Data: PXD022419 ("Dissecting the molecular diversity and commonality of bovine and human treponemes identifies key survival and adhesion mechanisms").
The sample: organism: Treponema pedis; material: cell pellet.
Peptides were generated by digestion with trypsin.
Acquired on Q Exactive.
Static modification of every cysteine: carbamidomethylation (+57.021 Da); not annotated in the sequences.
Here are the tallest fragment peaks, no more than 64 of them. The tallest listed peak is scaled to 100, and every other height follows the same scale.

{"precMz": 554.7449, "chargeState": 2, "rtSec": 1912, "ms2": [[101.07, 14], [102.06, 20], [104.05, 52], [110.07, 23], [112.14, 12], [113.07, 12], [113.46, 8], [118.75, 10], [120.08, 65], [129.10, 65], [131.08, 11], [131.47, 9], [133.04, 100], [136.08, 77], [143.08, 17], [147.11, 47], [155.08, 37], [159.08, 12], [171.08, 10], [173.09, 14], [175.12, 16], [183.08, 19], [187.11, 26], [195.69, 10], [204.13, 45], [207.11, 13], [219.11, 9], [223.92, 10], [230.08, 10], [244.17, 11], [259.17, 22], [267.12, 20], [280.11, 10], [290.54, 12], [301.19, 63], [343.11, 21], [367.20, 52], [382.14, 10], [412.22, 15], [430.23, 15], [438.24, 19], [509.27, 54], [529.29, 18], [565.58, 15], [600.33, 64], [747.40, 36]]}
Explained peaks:
m/z 147.11: y1
m/z 204.13: y2
m/z 367.20: y3
m/z 438.24: y4
m/z 509.27: y5
m/z 159.08: b2
m/z 129.10: y1-18
m/z 187.11: y2-17
m/z 131.08: a2
m/z 382.14: internal-SMY
m/z 104.05: imm. M
m/z 136.08: imm. Y
ID: ASMYM(ox)AAYGK
Confidence: 65%
Not ruled out: ASM(ox)YMAAYGK (35%)
Source protein: Glycine dehydrogenase subunit 1 (gcvP1, S5ZVJ8)
Protein positions: 329-338
Measured neutral mass: 1107.475 Da
Another precursor seems to contribute: EACFAVEGPK, 2+, precursor 554.26. Ions: y2 244.17, y3 301.19, y4 430.23, y6 600.33, y7 747.40